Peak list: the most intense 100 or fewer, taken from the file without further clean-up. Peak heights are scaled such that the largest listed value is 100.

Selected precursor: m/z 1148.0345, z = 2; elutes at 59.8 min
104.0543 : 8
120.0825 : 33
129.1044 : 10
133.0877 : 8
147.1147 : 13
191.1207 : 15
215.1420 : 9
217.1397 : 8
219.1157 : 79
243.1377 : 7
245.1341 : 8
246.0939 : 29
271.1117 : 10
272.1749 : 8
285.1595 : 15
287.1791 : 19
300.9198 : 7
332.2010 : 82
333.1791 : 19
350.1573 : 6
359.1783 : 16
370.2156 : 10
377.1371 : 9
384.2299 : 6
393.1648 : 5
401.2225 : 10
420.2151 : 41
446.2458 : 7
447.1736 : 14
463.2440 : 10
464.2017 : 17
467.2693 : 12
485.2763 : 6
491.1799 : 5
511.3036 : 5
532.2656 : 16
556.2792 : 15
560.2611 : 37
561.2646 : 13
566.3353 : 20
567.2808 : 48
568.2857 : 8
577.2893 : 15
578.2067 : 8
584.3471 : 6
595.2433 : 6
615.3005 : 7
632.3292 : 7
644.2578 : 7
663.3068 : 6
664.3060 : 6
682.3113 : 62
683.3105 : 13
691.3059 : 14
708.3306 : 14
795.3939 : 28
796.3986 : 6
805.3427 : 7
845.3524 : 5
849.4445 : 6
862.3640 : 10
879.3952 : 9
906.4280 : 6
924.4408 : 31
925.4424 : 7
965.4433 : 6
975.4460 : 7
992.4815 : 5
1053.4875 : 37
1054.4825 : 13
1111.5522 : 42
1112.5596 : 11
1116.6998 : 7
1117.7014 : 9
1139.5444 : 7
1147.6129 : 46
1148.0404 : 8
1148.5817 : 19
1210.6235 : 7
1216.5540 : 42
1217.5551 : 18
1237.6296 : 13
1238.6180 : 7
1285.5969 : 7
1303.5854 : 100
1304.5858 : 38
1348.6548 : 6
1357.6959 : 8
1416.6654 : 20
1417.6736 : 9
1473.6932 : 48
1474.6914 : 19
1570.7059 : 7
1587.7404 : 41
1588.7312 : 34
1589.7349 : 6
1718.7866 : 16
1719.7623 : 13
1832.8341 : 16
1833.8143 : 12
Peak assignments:
* 147.1147 = y1 +K
* 333.1791 = y3 +GE
* 420.2151 = y4 +S
* 567.2808 = y5 +F
* 682.3113 = y6 +D
* 795.3939 = y7 +I
* 924.4408 = y8 +E
* 1053.4875 = y9 +E
* 1216.5540 = y10 +Y
* 1303.5854 = y11 +S
* 1416.6654 = y12 +L
* 1473.6932 = y13 +G
* 1587.7404 = y14 +N
* 1718.7866 = y15 +M
* 1832.8341 = y16 +N
* 219.1157 = b2 +FA
* 332.2010 = b3 +I
* 463.2440 = b4 +M
* 577.2893 = b5 +N
* 708.3306 = b6 +M
* 879.3952 = b8 +NG
* 992.4815 = b9 +L
* 129.1044 = y1-H2O
* 906.4280 = y8-H2O
* 1570.7059 = y14-NH3
* 560.2611 = b5-NH3
* 691.3059 = b6-NH3
* 805.3427 = b7-NH3
* 862.3640 = b8-NH3
* 975.4460 = b9-NH3
* 191.1207 = a2
* 1148.0404 = p++
* 215.1420 = int(EI-CO)
* 217.1397 = int(IM-CO)
* 243.1377 = int(EI)
* 245.1341 = int(IM)
* 246.0939 = int(MN)
* 285.1595 = int(NGL)
* 359.1783 = int(IMN)
* 377.1371 = int(MNM)
* 491.1799 = int(MNMN)
* 104.0543 = imm(M)
* 120.0825 = imm(F)
* 561.2646 = b5-NH3 isotope
* 568.2857 = y5 isotope
* 683.3105 = y6 isotope
* 796.3986 = y7 isotope
* 925.4424 = y8 isotope
* 1054.4825 = y9 isotope
* 1217.5551 = y10 isotope
* 1304.5858 = y11 isotope
* 1417.6736 = y12 isotope
* 1474.6914 = y13 isotope
* 1588.7312 = y14 isotope
* 1589.7349 = y14 2nd isotope
Peptide candidates:
#1 FAIMNMNGLSYEEIDFSGEK: 0.99
Modifications: none | Calculated monoisotopic mass: 2294.0235 Da | Mass error: +13.5 ppm | Share of listed intensity explained: 72% | Backbone bonds with an ion: 17 of 19 | Source protein: Valine--tRNA ligase (valS, A0AAW9KDL0) | Protein positions: 584-603 | Species: Carnobacterium maltaromaticum | Neutral mass: 2294.054 Da | Order not shown by the fragments: F1-A2, G18-E19

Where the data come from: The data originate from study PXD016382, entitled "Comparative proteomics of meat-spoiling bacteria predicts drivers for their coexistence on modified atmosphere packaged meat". Conditions of this sample: material: bacterial cells; medium: meat simulation medium; time: exponential growth phase. Cleavage enzyme: trypsin. Acquisition details: instrument Q Exactive HF-X, fragmentation HCD.